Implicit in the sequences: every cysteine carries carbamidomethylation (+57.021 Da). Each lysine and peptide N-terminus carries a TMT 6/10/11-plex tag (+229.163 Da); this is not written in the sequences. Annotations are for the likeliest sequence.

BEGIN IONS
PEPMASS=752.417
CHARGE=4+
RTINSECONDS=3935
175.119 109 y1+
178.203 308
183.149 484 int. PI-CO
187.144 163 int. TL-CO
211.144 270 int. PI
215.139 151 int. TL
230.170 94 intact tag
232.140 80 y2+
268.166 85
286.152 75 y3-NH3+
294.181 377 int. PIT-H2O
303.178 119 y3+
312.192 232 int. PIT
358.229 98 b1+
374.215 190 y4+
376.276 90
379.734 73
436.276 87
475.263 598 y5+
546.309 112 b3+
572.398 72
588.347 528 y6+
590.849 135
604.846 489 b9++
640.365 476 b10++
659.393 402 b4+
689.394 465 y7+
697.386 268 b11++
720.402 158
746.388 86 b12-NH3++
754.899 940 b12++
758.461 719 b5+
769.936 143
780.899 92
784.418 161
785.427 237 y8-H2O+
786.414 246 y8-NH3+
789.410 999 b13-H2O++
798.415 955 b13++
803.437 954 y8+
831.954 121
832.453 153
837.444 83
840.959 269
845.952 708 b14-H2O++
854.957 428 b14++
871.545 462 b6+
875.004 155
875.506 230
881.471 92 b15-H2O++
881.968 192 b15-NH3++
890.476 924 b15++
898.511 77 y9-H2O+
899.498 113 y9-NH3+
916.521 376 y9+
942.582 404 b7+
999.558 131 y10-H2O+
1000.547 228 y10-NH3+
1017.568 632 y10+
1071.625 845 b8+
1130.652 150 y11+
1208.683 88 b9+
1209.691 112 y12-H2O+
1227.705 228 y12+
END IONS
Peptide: QSTLVIAEHANDSLAPITLNTITAAGR (confidence 99%)
Elemental formula: C127[13C]4H221N36[15N]O43
Bonds covered: 25 of 26
Precursor neutral mass: 3005.639 Da
Residues whose order the peaks leave open: S2-T3

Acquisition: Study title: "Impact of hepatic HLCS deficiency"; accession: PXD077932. Organism of origin: Mus musculus. Sample details: run type: fraction series; material: liver; genotype: Hlcs floxed; time: 24 h fasted; tmt mix: eGFP-injected control and iCre-injected Hlcs liver knockout; fraction: 6. The protein sample was treated with trypsin for digestion. How were the spectra acquired? On Orbitrap Fusion Lumos, using HCD.